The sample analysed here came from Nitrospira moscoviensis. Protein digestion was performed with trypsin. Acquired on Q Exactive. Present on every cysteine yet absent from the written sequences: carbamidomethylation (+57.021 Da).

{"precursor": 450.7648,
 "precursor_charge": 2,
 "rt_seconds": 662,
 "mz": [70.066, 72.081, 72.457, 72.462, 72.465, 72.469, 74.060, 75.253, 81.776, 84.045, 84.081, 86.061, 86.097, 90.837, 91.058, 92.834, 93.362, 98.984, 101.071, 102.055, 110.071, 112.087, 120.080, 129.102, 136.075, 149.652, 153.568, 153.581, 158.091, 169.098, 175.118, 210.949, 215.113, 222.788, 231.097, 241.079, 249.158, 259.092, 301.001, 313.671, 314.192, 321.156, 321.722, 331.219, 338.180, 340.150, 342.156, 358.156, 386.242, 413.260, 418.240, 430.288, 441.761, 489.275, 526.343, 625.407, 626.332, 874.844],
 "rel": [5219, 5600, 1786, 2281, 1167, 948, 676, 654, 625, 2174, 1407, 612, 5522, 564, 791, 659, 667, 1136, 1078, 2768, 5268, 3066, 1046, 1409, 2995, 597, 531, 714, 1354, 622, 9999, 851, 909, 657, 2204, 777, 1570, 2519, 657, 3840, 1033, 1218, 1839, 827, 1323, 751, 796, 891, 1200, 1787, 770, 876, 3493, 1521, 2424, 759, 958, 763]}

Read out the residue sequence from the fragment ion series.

At charge 2+, a precursor m/z of 450.7648 gives a neutral mass of 899.515 Da.

The y ladder begins at 19.018 (water plus a proton) and is read from the C-terminus:
y1 175.118: +156.100 = R
y2 331.219: +156.101 = R
y3 430.288: +99.069 = V
Last y ion to whole peptide (MH+): 470.23 = an unread stretch

b-ion ladder, read starting at the N-terminus, from a single proton (1.007):
b2 259.092: +258.085 = maybe E + E
b3 358.156: +99.064 = V

b 358.156 plus y 430.288 differs from the neutral mass plus two protons by 113.09 = L/I

What the steps support is (258.085 Da)VLVRR; they leave the rest open. Read L as L or I.

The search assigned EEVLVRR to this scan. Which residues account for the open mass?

258.085 = EE (calculated 258.085)
The whole peptide comes to 899.519 Da, against 899.515 measured.

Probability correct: 99%
Peak assignments: 72.081 immonium V, 84.045 immonium E-H2O, 86.097 immonium L/I, 102.055 a(1), 112.087 immonium R-NH3, 158.091 y(1)-NH3, 175.118 y(1), 231.097 a(2), 241.079 b(2)-H2O, 259.092 b(2), 314.192 y(2)-NH3, 321.722 y(5)++, 331.219 y(2), 340.150 b(3)-H2O, 358.156 b(3), 386.242 y(6)++, 413.260 y(3)-NH3, 430.288 y(3), 441.761 parent-H2O++, 526.343 y(4)-NH3, 625.407 y(5)-NH3